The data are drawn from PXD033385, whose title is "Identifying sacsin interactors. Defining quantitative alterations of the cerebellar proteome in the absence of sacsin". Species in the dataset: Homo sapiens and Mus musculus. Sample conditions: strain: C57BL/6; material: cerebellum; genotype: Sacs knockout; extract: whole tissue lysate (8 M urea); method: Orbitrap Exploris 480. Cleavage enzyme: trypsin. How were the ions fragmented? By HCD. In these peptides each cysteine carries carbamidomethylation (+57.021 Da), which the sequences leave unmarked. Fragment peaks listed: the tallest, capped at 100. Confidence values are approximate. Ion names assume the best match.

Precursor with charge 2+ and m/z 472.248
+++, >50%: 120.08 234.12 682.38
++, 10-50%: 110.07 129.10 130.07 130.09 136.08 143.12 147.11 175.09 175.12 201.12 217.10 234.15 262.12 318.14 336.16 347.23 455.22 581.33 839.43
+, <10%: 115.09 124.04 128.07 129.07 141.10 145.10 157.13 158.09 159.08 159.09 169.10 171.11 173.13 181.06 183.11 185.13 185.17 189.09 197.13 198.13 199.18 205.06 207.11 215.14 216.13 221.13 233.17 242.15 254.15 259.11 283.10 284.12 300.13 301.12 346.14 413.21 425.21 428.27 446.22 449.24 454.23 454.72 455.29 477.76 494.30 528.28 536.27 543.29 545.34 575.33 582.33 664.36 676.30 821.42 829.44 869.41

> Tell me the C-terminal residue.
Lysine (K)

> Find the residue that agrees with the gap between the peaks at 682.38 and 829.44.
Observed 147.06, residue mass 147.07, matched to phenylalanine (F).

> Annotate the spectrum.
147.11 -> y1; 347.23 -> y3; 494.30 -> y4; 581.33 -> y5; 682.38 -> y6; 829.44 -> y7; 262.12 -> b2; 129.10 -> y1-H2O; 130.09 -> y1-NH3; 216.13 -> y2-H2O; 664.36 -> y6-H2O; 346.14 -> b3-NH3; 173.13 -> internal IS-CO; 183.11 -> internal IS-H2O; 189.09 -> internal TS; 201.12 -> internal IS; 336.16 -> internal FTS; 449.24 -> internal TSFI; 120.08 -> Imm-F

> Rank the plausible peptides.
NFTSFISK (almost certain, 99%)

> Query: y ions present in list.
y1, y3, y4, y5, y6 and y7.